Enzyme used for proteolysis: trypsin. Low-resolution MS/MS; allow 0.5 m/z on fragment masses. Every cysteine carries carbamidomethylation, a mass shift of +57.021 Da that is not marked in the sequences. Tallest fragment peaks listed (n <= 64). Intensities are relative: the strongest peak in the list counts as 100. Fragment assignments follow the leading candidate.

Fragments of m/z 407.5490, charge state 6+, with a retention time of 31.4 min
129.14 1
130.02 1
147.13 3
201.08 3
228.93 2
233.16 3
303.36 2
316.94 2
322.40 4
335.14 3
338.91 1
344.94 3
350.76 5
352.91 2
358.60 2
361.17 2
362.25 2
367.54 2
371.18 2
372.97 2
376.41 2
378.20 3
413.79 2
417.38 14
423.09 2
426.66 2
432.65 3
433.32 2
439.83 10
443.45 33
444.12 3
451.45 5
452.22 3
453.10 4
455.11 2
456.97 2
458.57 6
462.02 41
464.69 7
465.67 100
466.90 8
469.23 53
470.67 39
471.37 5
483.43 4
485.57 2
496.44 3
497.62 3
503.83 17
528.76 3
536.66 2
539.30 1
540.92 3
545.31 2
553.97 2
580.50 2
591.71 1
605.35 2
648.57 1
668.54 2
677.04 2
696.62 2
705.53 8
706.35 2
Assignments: [(322.40, "y2"), (451.45, "y3"), (677.04, "y12(2+)"), (705.53, "y13(2+)"), (470.67, "y13(3+)"), (503.83, "y14(3+)"), (443.45, "b4"), (417.38, "b7(2+)")]
Proposed sequence: VETLRPHVVGGGGTDKEKEEFR
Conf.: high
Calculated mass: 2439.2506 Da | Precursor error: -0.1 ppm | Backbone bonds with an ion: 7 of 21 | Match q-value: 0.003 | Protein match: Serine/threonine-protein kinase MARK2 (Mark2, O08679) | Protein positions: 599-620 | Order not fixed by the main ion series: V1-L4, R5-H7, G11-E19, F21-R22